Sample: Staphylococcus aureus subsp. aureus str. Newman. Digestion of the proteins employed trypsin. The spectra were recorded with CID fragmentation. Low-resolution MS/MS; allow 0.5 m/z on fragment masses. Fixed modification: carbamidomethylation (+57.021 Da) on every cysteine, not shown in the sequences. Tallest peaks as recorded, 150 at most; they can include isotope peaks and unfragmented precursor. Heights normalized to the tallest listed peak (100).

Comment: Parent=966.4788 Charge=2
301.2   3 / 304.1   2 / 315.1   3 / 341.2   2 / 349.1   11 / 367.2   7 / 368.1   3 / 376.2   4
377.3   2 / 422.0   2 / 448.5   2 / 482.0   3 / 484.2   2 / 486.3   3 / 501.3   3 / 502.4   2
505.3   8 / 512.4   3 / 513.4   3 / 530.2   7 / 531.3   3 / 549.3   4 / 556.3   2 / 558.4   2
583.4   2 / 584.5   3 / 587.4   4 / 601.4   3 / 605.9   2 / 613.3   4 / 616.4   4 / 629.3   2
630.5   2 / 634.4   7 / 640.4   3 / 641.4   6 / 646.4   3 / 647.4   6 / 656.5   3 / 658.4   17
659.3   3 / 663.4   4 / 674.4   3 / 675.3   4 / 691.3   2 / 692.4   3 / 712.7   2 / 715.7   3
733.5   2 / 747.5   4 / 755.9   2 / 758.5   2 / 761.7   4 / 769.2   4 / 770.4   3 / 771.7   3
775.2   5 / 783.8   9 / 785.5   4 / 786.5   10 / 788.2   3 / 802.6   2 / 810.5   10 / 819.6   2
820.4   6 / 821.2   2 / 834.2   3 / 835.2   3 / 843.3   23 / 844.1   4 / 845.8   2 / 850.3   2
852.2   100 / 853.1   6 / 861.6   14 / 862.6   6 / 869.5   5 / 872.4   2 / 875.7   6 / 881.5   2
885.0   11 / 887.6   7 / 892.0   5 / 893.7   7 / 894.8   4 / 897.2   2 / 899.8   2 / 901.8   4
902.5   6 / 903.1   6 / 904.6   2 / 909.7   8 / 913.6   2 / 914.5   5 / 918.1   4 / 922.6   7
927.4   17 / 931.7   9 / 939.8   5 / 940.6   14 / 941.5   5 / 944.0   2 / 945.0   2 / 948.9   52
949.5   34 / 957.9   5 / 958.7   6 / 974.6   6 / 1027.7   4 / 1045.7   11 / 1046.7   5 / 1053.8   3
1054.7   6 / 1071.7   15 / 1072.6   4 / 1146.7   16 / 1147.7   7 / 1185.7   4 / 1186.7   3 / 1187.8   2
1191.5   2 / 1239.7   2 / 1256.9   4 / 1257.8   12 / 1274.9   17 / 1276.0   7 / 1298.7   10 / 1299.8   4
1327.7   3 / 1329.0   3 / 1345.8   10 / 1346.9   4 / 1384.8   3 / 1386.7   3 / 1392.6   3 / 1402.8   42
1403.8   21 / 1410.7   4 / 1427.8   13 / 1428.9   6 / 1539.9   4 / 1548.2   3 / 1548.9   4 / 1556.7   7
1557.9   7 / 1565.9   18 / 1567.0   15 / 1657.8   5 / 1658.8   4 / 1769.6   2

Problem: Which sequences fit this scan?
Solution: NDHYGAQTALNLEETKK
Est. probability: 99%

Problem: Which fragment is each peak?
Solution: 505.3 [y4]; 634.4 [y5]; 747.5 [y6]; 861.6 [y7]; 974.6 [y8]; 1045.7 [y9]; 1146.7 [y10]; 1274.9 [y11]; 1345.8 [y12]; 1402.8 [y13]; 1565.9 [y14]; 783.8 [y14^2+]; 852.2 [y15^2+]; 909.7 [y16^2+]; 367.2 [b3]; 530.2 [b4]; 587.4 [b5]; 658.4 [b6]; 786.5 [b7]; 887.6 [b8]; 1071.7 [b10]; 1185.7 [b11]; 1298.7 [b12]; 1427.8 [b13]; 1657.8 [b15]; 616.4 [y5-18]; 1027.7 [y9-18]; 1257.8 [y11-17]; 1548.9 [y14-17]; 349.1 [b3-18]; 512.4 [b4-18]; 640.4 [b6-18]; 641.4 [b6-17]; 869.5 [b8-18]; 940.6 [b9-18]; 1410.7 [b13-17]; 630.5 [a6]; 758.5 [a7]; 531.3 [b4 iso1]; 659.3 [b6 iso1]; 862.6 [y7 iso1]; 1046.7 [y9 iso1]; 1072.6 [b10 iso1]; 1147.7 [y10 iso1]; 1186.7 [b11 iso1]; 1276.0 [y11 iso1]; 1299.8 [b12 iso1]; 1346.9 [y12 iso1]; 1403.8 [y13 iso1]; 1428.9 [b13 iso1]; 1567.0 [y14 iso1]; 1658.8 [b15 iso1]

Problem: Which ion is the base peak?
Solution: The signal at m/z 852.2 is annotated y15^2+: the last 15 residues (HYGAQTALNLEETKK), charge 2+.